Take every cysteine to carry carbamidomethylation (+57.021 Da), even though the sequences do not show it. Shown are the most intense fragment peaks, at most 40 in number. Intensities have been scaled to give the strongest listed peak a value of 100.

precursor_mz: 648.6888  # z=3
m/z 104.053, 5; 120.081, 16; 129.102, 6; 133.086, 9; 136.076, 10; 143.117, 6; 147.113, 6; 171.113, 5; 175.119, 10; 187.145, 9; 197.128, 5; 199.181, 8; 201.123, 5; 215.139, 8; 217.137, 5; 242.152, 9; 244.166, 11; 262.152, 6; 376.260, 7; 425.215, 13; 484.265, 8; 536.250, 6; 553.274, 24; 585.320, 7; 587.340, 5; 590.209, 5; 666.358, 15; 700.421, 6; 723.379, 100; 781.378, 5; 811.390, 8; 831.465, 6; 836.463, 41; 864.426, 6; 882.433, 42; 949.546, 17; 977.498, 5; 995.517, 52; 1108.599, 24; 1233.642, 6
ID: LTATTHADAILLGLQYSR
Assignment confidence: 99%
Other possibilities: -
Mods: none | Molecular formula: C86H142N24O27 | Theoretical neutral mass: 1943.0476 Da | Error: -1.6 ppm | Bonds covered: 11 of 17 | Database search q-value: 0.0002 | Order not fixed by the main ion series: L1-T2, A3-D8
Fragment annotation: 175.119 (y1+ +R), 262.152 (y2+ +S), 425.215 (y3+ +Y), 553.274 (y4+ +Q), 666.358 (y5+ +L), 723.379 (y6+ +G), 836.463 (y7+ +L), 949.546 (y8+ +L), 215.139 (b2+ +LT), 811.390 (b8+), 882.433 (b9+ +A), 995.517 (b10+ +I), 1108.599 (b11+ +L), 536.250 (y4-NH3+), 197.128 (b2-H2O+), 864.426 (b9-H2O+), 977.498 (b10-H2O+), 187.145 (a2+), 143.117 (int. LG-CO), 171.113 (int. LG), 242.152 (int. LQ), 136.076 (Y immonium)

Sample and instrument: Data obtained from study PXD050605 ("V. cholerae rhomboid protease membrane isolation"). Sampled organism(s): Vibrio cholerae O1 biovar El Tor str. N16961. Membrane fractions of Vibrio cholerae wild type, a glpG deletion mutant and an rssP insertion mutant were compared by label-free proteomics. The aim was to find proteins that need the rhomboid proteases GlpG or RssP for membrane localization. Recorded for this sample: strain: N16961; material: membrane fraction; fraction: gel band 10. Proteins were digested with trypsin. Source instrument: Orbitrap Fusion Lumos.